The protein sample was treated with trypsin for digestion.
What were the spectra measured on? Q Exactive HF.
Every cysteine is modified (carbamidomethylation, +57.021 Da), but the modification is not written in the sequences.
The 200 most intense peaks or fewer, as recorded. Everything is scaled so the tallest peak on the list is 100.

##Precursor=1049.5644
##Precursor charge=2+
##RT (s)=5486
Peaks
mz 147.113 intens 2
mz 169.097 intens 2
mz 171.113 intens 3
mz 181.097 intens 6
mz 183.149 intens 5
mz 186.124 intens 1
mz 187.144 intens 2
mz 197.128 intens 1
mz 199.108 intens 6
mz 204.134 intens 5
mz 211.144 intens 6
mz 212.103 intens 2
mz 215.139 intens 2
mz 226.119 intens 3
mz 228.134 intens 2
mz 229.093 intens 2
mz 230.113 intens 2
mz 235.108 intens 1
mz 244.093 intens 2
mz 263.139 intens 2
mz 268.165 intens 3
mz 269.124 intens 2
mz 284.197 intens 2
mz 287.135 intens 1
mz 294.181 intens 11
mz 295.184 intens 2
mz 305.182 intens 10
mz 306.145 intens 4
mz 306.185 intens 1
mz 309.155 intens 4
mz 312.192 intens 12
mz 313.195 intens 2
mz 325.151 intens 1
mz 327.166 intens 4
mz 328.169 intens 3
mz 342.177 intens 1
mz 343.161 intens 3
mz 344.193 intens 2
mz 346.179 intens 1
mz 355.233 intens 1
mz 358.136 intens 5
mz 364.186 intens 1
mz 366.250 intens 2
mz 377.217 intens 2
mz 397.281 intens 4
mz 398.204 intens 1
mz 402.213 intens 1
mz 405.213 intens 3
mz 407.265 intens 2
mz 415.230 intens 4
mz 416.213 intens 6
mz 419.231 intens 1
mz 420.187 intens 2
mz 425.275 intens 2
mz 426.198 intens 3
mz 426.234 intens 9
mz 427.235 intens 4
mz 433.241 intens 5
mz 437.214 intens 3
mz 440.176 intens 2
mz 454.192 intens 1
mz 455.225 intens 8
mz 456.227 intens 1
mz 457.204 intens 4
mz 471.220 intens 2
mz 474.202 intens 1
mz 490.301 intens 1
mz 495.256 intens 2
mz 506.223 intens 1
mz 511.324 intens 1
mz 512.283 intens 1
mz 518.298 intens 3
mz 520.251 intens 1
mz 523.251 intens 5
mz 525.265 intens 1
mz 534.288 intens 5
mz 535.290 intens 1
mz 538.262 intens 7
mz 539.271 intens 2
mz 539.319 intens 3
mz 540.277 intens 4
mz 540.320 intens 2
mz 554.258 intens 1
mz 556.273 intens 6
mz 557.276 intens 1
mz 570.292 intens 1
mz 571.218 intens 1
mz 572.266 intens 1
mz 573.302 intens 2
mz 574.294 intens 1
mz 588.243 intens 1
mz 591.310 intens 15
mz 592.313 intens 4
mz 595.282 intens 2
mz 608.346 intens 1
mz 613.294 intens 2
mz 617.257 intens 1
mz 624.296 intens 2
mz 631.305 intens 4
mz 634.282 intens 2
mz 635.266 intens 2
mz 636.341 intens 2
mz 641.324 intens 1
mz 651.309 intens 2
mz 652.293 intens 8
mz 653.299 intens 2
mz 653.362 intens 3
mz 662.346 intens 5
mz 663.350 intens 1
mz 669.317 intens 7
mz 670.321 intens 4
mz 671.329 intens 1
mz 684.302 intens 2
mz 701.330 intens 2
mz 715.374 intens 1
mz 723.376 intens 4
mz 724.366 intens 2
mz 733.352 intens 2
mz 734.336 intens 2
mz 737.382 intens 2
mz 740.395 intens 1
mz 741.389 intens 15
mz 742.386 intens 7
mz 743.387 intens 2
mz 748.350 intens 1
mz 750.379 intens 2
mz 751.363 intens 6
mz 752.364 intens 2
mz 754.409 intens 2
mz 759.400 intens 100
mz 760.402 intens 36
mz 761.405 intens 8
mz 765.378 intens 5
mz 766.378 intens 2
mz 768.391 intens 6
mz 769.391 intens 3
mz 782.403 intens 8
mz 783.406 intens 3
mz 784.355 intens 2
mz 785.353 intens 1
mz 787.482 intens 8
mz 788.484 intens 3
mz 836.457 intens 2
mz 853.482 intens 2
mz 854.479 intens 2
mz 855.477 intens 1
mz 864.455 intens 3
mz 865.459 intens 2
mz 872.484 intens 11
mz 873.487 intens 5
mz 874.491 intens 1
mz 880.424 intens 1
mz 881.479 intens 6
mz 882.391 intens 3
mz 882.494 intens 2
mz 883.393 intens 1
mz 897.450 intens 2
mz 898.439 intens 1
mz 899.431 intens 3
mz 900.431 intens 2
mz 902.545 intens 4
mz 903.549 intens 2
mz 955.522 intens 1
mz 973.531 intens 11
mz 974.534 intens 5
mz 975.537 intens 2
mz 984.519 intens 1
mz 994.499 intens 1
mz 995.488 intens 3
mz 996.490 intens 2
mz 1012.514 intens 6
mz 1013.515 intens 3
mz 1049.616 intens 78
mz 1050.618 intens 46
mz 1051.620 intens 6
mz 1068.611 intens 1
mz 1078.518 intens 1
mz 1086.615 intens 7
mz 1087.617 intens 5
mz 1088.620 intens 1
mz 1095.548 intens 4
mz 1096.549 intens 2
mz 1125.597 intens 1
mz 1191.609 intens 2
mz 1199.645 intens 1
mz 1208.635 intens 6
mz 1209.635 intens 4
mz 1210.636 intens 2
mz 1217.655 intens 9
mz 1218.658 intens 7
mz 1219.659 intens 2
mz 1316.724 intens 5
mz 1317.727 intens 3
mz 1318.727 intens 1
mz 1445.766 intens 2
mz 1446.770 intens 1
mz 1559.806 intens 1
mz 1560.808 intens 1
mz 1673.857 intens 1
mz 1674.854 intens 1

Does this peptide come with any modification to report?
No.

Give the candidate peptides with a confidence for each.
IPTLNNEVMLTIPAGTQTGK - confident, 99%

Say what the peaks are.
147.113 (y_1), 204.134 (y_2), 305.182 (y_3), 433.241 (y_4), 534.288 (y_5), 591.310 (y_6), 662.346 (y_7), 759.400 (y_8), 872.484 (y_9), 973.531 (y_10), 1086.615 (y_11), 1217.655 (y_12), 1316.724 (y_13), 1445.766 (y_14), 1559.806 (y_15), 1673.857 (y_16), 211.144 (b_2), 312.192 (b_3), 425.275 (b_4), 539.319 (b_5), 653.362 (b_6), 782.403 (b_7), 881.479 (b_8), 1012.514 (b_9), 1125.597 (b_10), 186.124 (y_2-H2O), 415.230 (y_4-H2O), 416.213 (y_4-NH3), 573.302 (y_6-H2O), 741.389 (y_8-H2O), 854.479 (y_9-H2O), 955.522 (y_10-H2O), 1068.611 (y_11-H2O), 1199.645 (y_12-H2O), 294.181 (b_3-H2O), 407.265 (b_4-H2O), 636.341 (b_6-NH3), 765.378 (b_7-NH3), 994.499 (b_9-H2O), 995.488 (b_9-NH3), 1208.635 (b_11-H2O), 183.149 (a_2), 284.197 (a_3), 397.281 (a_4), 511.324 (a_5), 754.409 (a_7), 853.482 (a_8), 984.519 (a_9), 169.097 (PA internal), 171.113 (PT-CO internal), 181.097 (PT-H2O internal), 187.144 (TL-CO internal), 197.128 (TL-H2O internal), 199.108 (PT internal), 212.103 (TQ-H2O internal), 215.139 (TL internal), 226.119 (PAG internal), 228.134 (LN internal), 229.093 (NN internal), 230.113 (TQ internal), 244.093 (NE internal), 269.124 (GTQ-H2O internal), 287.135 (GTQ internal), 325.151 (NEV-H2O internal), 327.166 (PAGT internal), 328.169 (MLT-H2O internal), 342.177 (LNN internal), 343.161 (NEV internal), 346.179 (MLT internal), 358.136 (NNE internal), 426.234 (PTLN internal), 455.225 (PAGTQ internal), 457.204 (NNEV internal), 471.220 (LNNE internal), 474.202 (NEVM internal), 540.277 (PTLNN internal), 556.273 (PAGTQT internal), 669.317 (PTLNNE internal), 295.184 (b_3-H2O 13C), 306.185 (y_3 13C), 313.195 (b_3 13C), 427.235 (PTLN internal 13C), 456.227 (PAGTQ internal 13C), 535.290 (y_5 13C), 540.320 (b_5 13C), 557.276 (PAGTQT internal 13C), 592.313 (y_6 13C), 663.350 (y_7 13C), 670.321 (PTLNNE internal 13C), 671.329 (PTLNNE internal 13C2), 742.386 (y_8-H2O 13C), 743.387 (y_8-H2O 13C2), 760.402 (y_8 13C), 761.405 (y_8 13C2), 766.378 (b_7-NH3 13C), 783.406 (b_7 13C), 855.477 (y_9-H2O 13C), 873.487 (y_9 13C), 874.491 (y_9 13C2), 974.534 (y_10 13C), 975.537 (y_10 13C2), 996.490 (b_9-NH3 13C), 1013.515 (b_9 13C), 1087.617 (y_11 13C), 1088.620 (y_11 13C2), 1209.635 (b_11-H2O 13C), 1210.636 (b_11-H2O 13C2), 1218.658 (y_12 13C), 1219.659 (y_12 13C2), 1317.727 (y_13 13C), 1318.727 (y_13 13C2), 1446.770 (y_14 13C), 1560.808 (y_15 13C), 1674.854 (y_16 13C)

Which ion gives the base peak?
The ion at m/z 759.400 is y_8, corresponding to the last 8 residues (PAGTQTGK), charge 1+.

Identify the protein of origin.
Chaperone protein DnaJ (dnaJ, P45555), residues 291 to 310.

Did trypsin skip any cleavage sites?
Missed cleavages: none.

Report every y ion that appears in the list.
y1, y2, y3, y4, y5, y6, y7, y8, y9, y10, y11, y12, y13, y14, y15 and y16.